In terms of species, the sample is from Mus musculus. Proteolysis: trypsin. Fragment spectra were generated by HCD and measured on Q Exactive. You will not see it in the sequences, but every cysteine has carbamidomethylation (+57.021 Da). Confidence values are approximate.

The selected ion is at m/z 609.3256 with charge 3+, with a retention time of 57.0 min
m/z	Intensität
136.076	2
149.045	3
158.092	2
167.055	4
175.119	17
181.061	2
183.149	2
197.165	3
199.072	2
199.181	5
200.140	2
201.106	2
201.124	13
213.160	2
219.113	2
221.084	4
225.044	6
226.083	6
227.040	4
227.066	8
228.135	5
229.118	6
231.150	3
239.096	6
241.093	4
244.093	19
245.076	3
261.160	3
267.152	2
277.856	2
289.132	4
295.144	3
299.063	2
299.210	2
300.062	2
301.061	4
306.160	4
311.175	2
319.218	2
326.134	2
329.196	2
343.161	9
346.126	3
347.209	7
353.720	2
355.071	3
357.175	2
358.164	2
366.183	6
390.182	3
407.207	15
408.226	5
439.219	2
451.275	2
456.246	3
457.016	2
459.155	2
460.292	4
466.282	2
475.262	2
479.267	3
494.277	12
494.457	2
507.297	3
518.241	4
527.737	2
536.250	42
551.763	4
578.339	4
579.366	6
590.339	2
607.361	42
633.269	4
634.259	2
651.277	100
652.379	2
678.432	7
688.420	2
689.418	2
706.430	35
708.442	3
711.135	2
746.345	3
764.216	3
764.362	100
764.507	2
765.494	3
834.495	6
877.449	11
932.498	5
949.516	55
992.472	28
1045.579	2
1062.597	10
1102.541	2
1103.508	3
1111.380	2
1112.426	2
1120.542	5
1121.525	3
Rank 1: KAFFLVQDIIDETMR, almost certain
Calculated mass: 1824.9444 Da; Error: +5.8 ppm; Matched intensity: 84%; Backbone bonds with an ion: 13 of 14; Species: Mus musculus; Precursor neutral mass: 1824.955 Da
Peak assignments:
158.09,y1-NH3
175.12,y1
200.14,b2
201.12,int DI-CO
213.16,int LV
219.11,int AF
227.07,int DE-H2O
228.14,int VQ
229.12,int DI
244.09,int QD
245.08,int DE
261.16,int FL
267.15,int FF-CO
289.13,y2-NH3
295.14,int FF
306.16,y2
329.20,b3-H2O
343.16,int VQD
346.13,int DET
347.21,b3
353.72,b6(2+)
357.18,int QDI
358.16,int IDE
366.18,int AFF
390.18,y3-NH3
407.21,y3
408.23,int FFL
456.25,int LVQD
466.28,a4
475.26,b8(2+)
479.27,int AFFL
494.28,b4
507.30,int FFLV
518.24,y4-H2O
536.25,y4
551.76,y9-H2O(2+)
579.37,a5
590.34,b5-NH3
607.36,b5
633.27,y5-H2O
651.28,y5
678.43,a6
688.42,b6-H2O
706.43,b6
746.35,y6-H2O
764.36,y6
834.50,b7
877.45,y7
932.50,b8-NH3
949.52,b8
992.47,y8
1045.58,b9-NH3
1062.60,b9
1103.51,y9-NH3
1120.54,y9